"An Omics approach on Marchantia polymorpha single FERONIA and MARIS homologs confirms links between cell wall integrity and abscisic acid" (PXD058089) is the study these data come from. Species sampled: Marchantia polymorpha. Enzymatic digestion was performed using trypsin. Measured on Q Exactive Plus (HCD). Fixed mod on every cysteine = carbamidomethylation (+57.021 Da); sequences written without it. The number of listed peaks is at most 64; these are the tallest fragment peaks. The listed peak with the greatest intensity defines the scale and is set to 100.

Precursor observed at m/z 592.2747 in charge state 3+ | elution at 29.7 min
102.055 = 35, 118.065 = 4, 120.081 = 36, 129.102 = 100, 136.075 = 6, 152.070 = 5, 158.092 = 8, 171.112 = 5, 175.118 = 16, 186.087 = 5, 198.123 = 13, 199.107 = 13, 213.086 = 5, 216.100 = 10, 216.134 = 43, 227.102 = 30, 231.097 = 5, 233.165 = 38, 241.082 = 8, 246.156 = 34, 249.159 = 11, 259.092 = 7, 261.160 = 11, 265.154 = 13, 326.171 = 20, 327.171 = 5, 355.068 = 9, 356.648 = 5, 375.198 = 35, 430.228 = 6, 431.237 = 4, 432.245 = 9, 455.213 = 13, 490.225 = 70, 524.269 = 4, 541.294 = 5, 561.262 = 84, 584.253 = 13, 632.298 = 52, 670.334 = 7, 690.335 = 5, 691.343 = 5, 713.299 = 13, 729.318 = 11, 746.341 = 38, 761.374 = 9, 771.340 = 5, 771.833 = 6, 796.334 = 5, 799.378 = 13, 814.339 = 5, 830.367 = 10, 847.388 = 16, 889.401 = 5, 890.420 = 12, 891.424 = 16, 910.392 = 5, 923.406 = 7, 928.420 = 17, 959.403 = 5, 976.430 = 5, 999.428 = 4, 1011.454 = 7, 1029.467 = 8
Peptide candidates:
* SKPEVEEETNAADEAR	confident
Mods: none | Molecular formula: C71H115N21O32 | Calculated monoisotopic mass: 1773.8017 Da | Error: +0.3 ppm | Intensity explained: 66% | Cleavages seen: 12 of 15 | From protein: C3H1-type domain-containing protein (AXG93_1278s1110, A0A176WS34) | Species: Marchantia polymorpha
Peak identities: 175.118 (y(1)), 246.156 (y(2)), 375.198 (y(3)), 490.225 (y(4)), 561.262 (y(5)), 632.298 (y(6)), 746.341 (y(7)), 847.388 (y(8)), 976.430 (y(9)), 216.134 (b(2)), 541.294 (b(5)), 670.334 (b(6)), 799.378 (b(7)), 928.420 (b(8)), 1029.467 (b(9)), 158.092 (y(1)-NH3), 729.318 (y(7)-NH3), 830.367 (y(8)-NH3), 959.403 (y(9)-NH3), 771.340 (y(14)-H2O 2+), 771.833 (y(14)-NH3 2+), 198.123 (b(2)-H2O), 199.107 (b(2)-NH3), 524.269 (b(5)-NH3), 1011.454 (b(9)-H2O), 186.087 (int. NA), 213.086 (int. ET-H2O), 227.102 (int. PE), 231.097 (int. ET), 241.082 (int. EE-H2O), 259.092 (int. EE), 326.171 (int. PEV), 455.213 (int. PEVE), 584.253 (int. PEVEE), 713.299 (int. PEVEEE), 102.055 (imm. E)